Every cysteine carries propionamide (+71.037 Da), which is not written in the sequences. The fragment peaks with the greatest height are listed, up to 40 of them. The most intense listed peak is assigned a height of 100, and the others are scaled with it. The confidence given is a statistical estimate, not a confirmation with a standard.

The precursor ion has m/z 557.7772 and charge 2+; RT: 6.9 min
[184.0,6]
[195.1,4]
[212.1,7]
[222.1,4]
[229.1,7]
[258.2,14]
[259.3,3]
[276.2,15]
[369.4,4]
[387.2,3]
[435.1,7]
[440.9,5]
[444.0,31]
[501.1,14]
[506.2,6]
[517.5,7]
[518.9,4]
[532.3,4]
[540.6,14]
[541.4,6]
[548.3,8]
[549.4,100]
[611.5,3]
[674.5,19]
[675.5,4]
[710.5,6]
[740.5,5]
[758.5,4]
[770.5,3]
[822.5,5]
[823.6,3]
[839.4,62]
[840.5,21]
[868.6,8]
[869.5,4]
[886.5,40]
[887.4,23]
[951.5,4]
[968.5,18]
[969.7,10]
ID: NNPDRLEEK (confidence 99%)
Modifications: none; Calculated monoisotopic mass: 1113.5415 Da; Protein's organism: Eubacterium maltosivorans; Residues whose order the peaks leave open: P3-D4, R5-L6
Fragment annotation: 212.1 (b2-NH3) | 229.1 (b2) | 258.2 (y2-H2O) | 276.2 (y2) | 387.2 (y3-H2O) | 444.0 (y7 2+) | 501.1 (y8 2+) | 674.5 (y5) | 675.5 (y5 13C) | 710.5 (b6) | 822.5 (b7-NH3) | 823.6 (b7-NH3 13C) | 839.4 (b7) | 840.5 (b7 13C) | 868.6 (y7-H2O) | 886.5 (y7) | 887.4 (y7 13C) | 951.5 (b8-NH3) | 968.5 (b8) | 969.7 (b8 13C)

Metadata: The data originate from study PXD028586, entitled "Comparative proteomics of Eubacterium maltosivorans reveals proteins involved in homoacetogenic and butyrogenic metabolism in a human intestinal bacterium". Source organism: Eubacterium maltosivorans. The sample: material: cells; time: late exponential phase. Protease: trypsin. MS2 spectra: CID, acquired on LTQ Orbitrap. Fragments were measured at unit resolution, so match them within 0.5 m/z.